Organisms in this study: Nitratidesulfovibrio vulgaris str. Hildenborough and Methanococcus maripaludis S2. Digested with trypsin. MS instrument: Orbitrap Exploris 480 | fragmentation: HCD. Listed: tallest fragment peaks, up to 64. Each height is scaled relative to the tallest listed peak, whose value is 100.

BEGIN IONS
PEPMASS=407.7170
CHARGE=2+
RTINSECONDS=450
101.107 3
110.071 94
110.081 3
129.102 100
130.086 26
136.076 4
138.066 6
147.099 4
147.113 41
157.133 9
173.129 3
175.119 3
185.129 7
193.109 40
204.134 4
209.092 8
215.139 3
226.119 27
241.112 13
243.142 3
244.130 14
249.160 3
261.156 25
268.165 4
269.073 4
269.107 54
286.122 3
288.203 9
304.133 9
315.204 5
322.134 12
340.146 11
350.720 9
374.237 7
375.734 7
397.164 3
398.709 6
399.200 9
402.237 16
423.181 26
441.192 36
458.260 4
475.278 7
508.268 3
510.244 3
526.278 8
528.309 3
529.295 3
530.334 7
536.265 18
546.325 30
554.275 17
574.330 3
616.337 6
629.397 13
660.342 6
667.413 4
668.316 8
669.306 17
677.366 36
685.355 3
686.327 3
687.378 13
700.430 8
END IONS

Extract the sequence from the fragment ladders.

Charge 2+ and m/z 407.7170 put the neutral mass of the precursor at 813.419 Da.

Reading the y ions from the C-terminus, with water plus a proton (19.018) as the start:
y1 147.113: +128.095 = K
y2 261.156: +114.043 = N
y3 374.237: +113.081 = L/I
y5 546.325: +172.088 = perhaps A + T (order unknown)
y6 677.366: +131.041 = M
Between the last y ion and the whole peptide (MH+): 137.06 = H

b series, N-terminal residue first, counted from a proton (1.007):
b2 269.107: +268.100 = perhaps H + M (order unknown)
b3 340.146: +71.039 = A
b4 441.192: +101.046 = T
b5 554.275: +113.083 = L/I
b6 668.316: +114.041 = N
What is left from the last b ion to MH+ less water: 128.10 = K

Matched peptide: HMATLNK. Calculated mass: 813.417 Da. The mass differences alone cannot distinguish L from I.

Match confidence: almost certain, 99%
Marked peaks:
mz,ion
101.107,imm(K)
110.071,imm(H)
129.102,y1-H2O
130.086,y1-NH3
147.113,y1
215.139,internal TL
241.112,a2
244.130,y2-NH3
261.156,y2
269.107,b2
286.122,internal MAT-H2O
304.133,internal MAT
322.134,b3-H2O
340.146,b3
374.237,y3
398.709,prec-H2O^2
399.200,prec-NH3^2
423.181,b4-H2O
441.192,b4
458.260,y4-NH3
526.278,a5
529.295,y5-NH3
536.265,b5-H2O
546.325,y5
554.275,b5
660.342,y6-NH3
668.316,b6
677.366,y6